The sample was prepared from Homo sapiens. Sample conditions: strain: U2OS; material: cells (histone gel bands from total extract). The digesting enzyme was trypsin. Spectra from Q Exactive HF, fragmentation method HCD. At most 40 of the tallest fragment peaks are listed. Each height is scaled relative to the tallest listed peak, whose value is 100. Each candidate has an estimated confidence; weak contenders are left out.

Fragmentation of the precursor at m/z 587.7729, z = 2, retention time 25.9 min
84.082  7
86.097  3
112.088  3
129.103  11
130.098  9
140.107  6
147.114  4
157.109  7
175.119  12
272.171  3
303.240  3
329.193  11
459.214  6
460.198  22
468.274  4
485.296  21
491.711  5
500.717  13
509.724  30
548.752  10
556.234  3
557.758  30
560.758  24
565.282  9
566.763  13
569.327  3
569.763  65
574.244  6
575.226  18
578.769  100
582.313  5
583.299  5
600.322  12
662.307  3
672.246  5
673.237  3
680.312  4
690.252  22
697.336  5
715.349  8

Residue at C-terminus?
R, that is, arginine.

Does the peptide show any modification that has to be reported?
No.

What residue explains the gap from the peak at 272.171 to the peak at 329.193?
The spacing comes out at 57.022. That corresponds to glycine (G), residue mass 57.021.

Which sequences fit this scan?
RGMDDDRGPR
Reliability: 0.99

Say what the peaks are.
175.119 y1, 272.171 y2, 329.193 y3, 485.296 y4, 600.322 y5, 715.349 y6, 509.724 y9++, 460.198 b4, 575.226 b5, 690.252 b6, 500.717 b9++, 157.109 y1-H2O, 468.274 y4-NH3, 582.313 y5-H2O, 583.299 y5-NH3, 697.336 y6-H2O, 672.246 b6-H2O, 491.711 b9-H2O++, 578.769 prec-H2O++, 112.088 R-NH3 immonium

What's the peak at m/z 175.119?
The ion y1 accounts for m/z 175.119: the last residue (R), charge 1+.

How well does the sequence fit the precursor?
Theoretical m/z = 587.7727, thus error = +0.3 ppm.